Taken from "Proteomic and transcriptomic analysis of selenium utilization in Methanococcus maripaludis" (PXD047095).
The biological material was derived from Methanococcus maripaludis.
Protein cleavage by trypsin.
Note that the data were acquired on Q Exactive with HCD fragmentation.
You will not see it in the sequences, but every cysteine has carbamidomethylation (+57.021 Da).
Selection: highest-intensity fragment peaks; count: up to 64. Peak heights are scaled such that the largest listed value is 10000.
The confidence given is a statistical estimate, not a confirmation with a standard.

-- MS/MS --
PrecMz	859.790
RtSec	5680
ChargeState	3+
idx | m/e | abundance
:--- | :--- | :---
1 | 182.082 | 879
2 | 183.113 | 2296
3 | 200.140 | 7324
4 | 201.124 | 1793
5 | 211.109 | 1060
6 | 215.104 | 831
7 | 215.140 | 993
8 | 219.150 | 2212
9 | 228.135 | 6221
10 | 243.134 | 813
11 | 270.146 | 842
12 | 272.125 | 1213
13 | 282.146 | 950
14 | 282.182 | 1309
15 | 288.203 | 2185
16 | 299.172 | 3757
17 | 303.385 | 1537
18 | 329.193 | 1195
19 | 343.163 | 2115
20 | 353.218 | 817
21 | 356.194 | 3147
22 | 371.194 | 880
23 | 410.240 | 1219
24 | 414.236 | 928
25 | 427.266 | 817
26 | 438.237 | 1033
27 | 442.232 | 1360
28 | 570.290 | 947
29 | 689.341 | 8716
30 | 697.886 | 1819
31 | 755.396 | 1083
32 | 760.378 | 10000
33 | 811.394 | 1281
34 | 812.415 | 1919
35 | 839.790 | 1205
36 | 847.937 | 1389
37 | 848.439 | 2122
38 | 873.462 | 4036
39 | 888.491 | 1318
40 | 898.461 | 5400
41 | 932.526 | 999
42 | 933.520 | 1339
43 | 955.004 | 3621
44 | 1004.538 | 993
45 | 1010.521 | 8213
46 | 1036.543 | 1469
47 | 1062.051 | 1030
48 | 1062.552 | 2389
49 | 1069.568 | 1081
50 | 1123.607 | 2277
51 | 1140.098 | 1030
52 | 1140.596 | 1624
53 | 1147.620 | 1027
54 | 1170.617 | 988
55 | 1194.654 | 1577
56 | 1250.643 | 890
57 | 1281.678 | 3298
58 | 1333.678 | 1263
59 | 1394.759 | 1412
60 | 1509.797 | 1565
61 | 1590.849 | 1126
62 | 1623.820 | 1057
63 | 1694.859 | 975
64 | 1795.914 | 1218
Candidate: NLAGVDVITANDLSAIHIAPGTMAGR [secure]
Modified residues: none; Calculated mass: 2576.3381 Da; Intensity explained: 77%; Cleavages seen: 17 of 25; Organism: Methanococcus maripaludis
What each peak is: int LS-H2O (183.113), a2 (200.140), int LS (201.124), b2-NH3 (211.109), int VD (215.104), int IT (215.140), b2 (228.135), int GVD (272.125), b3-NH3 (282.146), int IAP (282.182), b3 (299.172), int NDL (343.163), b4 (356.194), int GVDV (371.194), b5-NH3 (438.237), b6 (570.290), y7 (689.341), y14 2+ (697.886), y15 2+ (755.396), y8 (760.378), y16 2+ (812.415), y17 2+ (847.937), y17 2+ isotope (848.439), y9 (873.462), y18 2+ (898.461), y19 2+ (955.004), y20 2+ (1004.538), y10 (1010.521), y21 2+ (1062.051), y21 2+ isotope (1062.552), y11 (1123.607), y23 2+ (1140.098), y23 2+ isotope (1140.596), y13 (1281.678), y14 (1394.759), y15 (1509.797), y16 (1623.820), y17 (1694.859), y18 (1795.914)